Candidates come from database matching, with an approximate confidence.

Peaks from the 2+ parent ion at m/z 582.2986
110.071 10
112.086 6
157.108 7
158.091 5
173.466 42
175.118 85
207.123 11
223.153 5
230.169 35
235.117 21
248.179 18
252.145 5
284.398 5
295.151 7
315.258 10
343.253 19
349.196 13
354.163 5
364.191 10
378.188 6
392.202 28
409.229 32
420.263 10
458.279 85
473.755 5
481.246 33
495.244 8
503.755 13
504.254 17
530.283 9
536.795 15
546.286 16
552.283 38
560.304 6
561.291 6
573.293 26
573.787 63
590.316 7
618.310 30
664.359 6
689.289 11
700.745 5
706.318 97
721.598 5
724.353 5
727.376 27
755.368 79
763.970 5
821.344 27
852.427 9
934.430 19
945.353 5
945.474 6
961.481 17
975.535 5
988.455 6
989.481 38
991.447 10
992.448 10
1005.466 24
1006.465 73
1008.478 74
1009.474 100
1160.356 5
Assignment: (+229.16)-LN(+0.98)C(+57.02)HPHR
Probability correct: 0.99
Other possibilities: none
Modified residues: a TMT 6/10/11-plex tag on the N-terminus, deamidation on N2 and carbamidomethylation on C3
Calculated mass: 1162.5869 Da
Bonds covered: 6 of 6
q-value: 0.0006
From protein: glutamine--fructose-6-phosphate transaminase (isomerizing) (CTHT_0003740, G0RZP9)
Taxon: Chaetomium thermophilum
Order not shown by the fragments: none
Peak labels:
110.071 10 Imm-H
112.086 6 Imm-R-NH3
157.108 7 y1-H2O
158.091 5 y1-NH3
173.466 42 ?
175.118 85 y1
207.123 11 internal HP-CO
223.153 5 ?
230.169 35 tag ion
235.117 21 internal HP
248.179 18 ?
252.145 5 ?
284.398 5 ?
295.151 7 y2-NH3
315.258 10 a1
343.253 19 b1
349.196 13 ?
354.163 5 ?
364.191 10 ?
378.188 6 b4^2
392.202 28 y3-NH3
409.229 32 y3
420.263 10 ?
458.279 85 b2
473.755 5 ?
481.246 33 ?
495.244 8 b6^2
503.755 13 ?
504.254 17 ?
530.283 9 ?
536.795 15 ?
546.286 16 y4
552.283 38 ?
560.304 6 ?
561.291 6 ?
573.293 26 prec-H2O^2
573.787 63 prec-NH3^2
590.316 7 a3
618.310 30 b3
664.359 6 ?
689.289 11 y5-NH3
700.745 5 ?
706.318 97 y5
721.598 5 ?
724.353 5 ?
727.376 27 a4
755.368 79 b4
763.970 5 ?
821.344 27 y6
852.427 9 b5
934.430 19 ?
945.353 5 ?
945.474 6 ?
961.481 17 a6
975.535 5 ?
988.455 6 ?
989.481 38 b6
991.447 10 ?
992.448 10 ?
1005.466 24 ?
1006.465 73 ?
1008.478 74 ?
1009.474 100 ?
1160.356 5 ?

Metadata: The biological material was derived from Thermochaetoides thermophila. Conditions of this sample: strain: CGMCC 3.17990; material: mycelium; medium: CCM medium; time: 3 days growth; temperature: 30, 50 and 55 °C mixed in one TMT set; fraction: 17. Protease: trypsin. MS instrument: Q Exactive Plus | fragmentation: HCD.